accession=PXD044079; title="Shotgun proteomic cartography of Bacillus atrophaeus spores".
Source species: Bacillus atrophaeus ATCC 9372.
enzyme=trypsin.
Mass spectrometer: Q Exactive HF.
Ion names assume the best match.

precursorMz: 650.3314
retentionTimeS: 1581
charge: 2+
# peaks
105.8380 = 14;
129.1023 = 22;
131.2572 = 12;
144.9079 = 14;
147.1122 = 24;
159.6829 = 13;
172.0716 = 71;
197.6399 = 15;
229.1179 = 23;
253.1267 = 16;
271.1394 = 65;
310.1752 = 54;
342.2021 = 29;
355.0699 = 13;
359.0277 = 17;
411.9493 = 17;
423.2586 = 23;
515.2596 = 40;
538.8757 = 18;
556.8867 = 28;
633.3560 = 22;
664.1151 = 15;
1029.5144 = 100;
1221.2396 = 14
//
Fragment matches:
ion	m/z
y1+	147.1122
y9+	1029.5144
y9++	515.2596
b2+	172.0716
b3+	271.1394
y1-H2O+	129.1023
b3-H2O+	253.1267
internal DI	229.1179
Best candidate: NGVPDNKADIEK - 90%
Calculated monoisotopic mass: 1298.6466 Da
Mass error: +1.2 ppm
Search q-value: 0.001
Protein match: DUF1002 domain-containing protein (BATR1942_09960, A0ABN3ZA12)
Residues: 198-209
Precursor neutral mass: 1298.648 Da